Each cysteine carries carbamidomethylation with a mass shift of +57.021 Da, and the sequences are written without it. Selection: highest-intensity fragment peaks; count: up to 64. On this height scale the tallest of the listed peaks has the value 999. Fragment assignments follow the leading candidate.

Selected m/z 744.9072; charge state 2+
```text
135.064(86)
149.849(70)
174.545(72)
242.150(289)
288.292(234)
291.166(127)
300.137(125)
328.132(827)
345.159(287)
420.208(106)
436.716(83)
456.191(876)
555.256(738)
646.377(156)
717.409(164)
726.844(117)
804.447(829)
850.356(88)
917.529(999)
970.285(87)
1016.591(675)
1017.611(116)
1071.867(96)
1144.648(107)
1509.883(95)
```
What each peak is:
y3 291.166
y4 420.208
y6 646.377
y7 717.409
y8 804.447
y9 917.529
y10 1016.591
y11 1144.648
b3 345.159
b4-NH3 456.191
b5-NH3 555.256
internal LQ 242.150
Proposed peptide: CALQVLSAILEGSK - 0.99
Mods: only the fixed ones; Elemental formula: C64H113N17O21S; Error: -1.3 ppm; Share of listed intensity explained: 72%; Cleavages seen: 8 of 13; Species: Homo sapiens; Neutral mass: 1487.800 Da

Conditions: Organism(s): Homo sapiens. Fragmentation was done with HCD.